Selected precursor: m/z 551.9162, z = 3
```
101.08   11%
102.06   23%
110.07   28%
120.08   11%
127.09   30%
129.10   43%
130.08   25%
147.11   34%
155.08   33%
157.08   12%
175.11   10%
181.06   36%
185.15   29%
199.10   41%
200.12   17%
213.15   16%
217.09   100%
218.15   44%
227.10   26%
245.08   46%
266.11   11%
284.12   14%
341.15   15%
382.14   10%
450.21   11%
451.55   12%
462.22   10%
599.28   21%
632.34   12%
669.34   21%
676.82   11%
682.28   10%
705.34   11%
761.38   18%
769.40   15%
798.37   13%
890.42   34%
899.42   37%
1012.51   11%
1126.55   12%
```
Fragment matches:
102.06,imm E
110.07,imm H
127.09,int. GP-CO
147.11,y1
155.08,int. GP
227.10,int. PE
245.08,b2
341.15,int. PEN
382.14,int. HED
450.21,y8++
451.55,y12+++
462.22,y4
599.28,y5
676.82,y12++
705.34,y13++
798.37,y7
899.42,y8
1012.51,y9
1126.55,y10
Suggested sequence: DEGPENLTQAHEDAK
Reliability: 99%
Could also be: n/a
PTMs: none | Elemental formula: C67H104N20O29 | Precursor error: -0.6 ppm | Intensity explained: 42% | Bond coverage: 9 of 14 | Neutral mass: 1652.727 Da | Residues the ladder does not order: D1-E2, P4-E5, Q9-A10, E12-A14

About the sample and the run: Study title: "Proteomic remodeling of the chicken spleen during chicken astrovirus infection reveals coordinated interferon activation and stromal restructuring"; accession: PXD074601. This one is from Gallus gallus. Experimental condition: strain: specific-pathogen-free White Leghorn; material: spleen; time: 4 days post-infection. The peptides come from proteins digested with trypsin. Measurements were performed with Q Exactive as the instrument.